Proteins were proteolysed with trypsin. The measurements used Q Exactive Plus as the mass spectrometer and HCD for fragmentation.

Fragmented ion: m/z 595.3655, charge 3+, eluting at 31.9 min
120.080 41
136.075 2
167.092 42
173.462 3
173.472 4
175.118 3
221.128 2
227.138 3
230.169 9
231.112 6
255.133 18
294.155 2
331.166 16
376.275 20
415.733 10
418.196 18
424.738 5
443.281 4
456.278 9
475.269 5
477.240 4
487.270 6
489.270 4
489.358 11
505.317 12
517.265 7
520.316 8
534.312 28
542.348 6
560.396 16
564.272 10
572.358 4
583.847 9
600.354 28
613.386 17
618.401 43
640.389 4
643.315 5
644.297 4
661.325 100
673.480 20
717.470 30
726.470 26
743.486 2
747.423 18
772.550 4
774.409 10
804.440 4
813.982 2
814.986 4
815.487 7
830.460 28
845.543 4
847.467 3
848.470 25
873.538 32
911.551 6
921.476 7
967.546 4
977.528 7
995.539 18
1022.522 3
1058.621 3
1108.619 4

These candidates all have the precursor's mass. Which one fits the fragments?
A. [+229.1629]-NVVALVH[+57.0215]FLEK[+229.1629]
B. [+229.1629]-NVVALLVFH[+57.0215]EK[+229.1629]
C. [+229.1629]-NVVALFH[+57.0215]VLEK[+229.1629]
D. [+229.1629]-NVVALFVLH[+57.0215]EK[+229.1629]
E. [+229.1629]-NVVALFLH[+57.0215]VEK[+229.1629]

Option C, [+229.1629]-NVVALFH[+57.0215]VLEK[+229.1629].

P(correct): 0.90
Fragment matches: 120.080 [F immonium], 230.169 [intact tag], 376.275 [y1], 443.281 [b2], 456.278 [y5^2], 505.317 [y2], 534.312 [b7^2], 542.348 [b3], 583.847 [b8^2], 613.386 [b4], 618.401 [y3], 640.389 [b9^2], 717.470 [y4], 726.470 [b5], 845.543 [a6], 873.538 [b6], 911.551 [y5], 1058.621 [y6]